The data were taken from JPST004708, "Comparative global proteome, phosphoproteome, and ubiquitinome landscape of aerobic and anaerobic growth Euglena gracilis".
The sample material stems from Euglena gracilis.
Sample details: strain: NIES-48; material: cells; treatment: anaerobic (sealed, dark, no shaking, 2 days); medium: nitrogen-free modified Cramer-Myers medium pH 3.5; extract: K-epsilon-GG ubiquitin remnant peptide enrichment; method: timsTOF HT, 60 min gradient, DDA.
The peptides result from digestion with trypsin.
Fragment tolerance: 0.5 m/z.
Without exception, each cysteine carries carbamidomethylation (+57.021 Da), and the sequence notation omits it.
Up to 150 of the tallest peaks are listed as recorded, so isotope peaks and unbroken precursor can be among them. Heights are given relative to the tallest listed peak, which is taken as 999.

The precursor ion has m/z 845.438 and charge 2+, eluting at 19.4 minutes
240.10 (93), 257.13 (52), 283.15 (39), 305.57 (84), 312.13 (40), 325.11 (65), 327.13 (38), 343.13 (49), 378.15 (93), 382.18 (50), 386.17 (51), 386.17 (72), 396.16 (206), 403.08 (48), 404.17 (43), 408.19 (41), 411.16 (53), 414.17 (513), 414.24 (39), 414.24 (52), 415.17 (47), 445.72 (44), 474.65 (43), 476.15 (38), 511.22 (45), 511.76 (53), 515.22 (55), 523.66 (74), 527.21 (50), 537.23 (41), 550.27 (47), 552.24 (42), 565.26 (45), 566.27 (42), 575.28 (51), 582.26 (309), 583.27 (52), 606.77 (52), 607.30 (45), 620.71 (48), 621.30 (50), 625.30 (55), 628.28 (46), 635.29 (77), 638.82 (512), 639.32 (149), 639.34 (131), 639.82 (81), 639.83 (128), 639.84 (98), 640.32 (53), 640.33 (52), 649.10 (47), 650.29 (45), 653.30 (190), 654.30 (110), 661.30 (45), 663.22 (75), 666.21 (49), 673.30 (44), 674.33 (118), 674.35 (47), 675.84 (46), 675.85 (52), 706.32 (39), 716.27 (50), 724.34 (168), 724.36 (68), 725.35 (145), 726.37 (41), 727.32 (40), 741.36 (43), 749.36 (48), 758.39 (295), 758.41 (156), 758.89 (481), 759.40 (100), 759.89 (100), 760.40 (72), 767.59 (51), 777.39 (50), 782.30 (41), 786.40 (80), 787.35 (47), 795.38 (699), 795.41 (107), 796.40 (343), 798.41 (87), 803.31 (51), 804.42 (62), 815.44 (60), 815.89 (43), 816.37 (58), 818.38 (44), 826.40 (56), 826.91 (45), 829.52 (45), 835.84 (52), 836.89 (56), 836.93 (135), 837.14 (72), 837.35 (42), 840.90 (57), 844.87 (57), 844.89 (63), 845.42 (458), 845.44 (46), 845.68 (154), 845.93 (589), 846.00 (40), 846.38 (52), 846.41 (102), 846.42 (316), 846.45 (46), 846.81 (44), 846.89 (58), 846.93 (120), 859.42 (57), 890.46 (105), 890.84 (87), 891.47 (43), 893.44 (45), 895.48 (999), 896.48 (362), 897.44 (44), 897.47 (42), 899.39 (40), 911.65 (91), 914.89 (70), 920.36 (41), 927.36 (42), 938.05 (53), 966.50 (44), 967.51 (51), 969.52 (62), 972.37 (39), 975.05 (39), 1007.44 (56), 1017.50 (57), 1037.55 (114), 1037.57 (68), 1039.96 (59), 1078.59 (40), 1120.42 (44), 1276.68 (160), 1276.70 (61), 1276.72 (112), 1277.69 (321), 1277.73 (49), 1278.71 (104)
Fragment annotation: b4-18 at 325.11 | b4 at 343.13 | a5 at 386.17 | b5-18 at 396.16 | b5 or y4 at 414.17 | b6 at 511.22 | b7 at 582.26 | b7+i at 583.27 | a8 at 625.30 | b8-18 at 635.29 | y14^2 at 638.82 | b8 at 653.30 | y15^2 at 674.33 | b9-18 at 706.32 | b9 at 724.34 | y17^2 at 758.89 | b10-18 at 777.39 | b10 at 795.38 | y8 at 798.41 | y9 at 895.48 | y9+i at 896.48 | y10 at 966.50 | y11 at 1037.55 | y14 at 1276.68
Sequence: SSPAAPAAAAPPSEAPAVK
Confidence in the match: 0.99
Could also be: nothing close
Monoisotopic mass: 1688.8733 Da
Intensity explained: 36%
Backbone bonds with an ion: 9 of 18
Observed mass: 1688.861 Da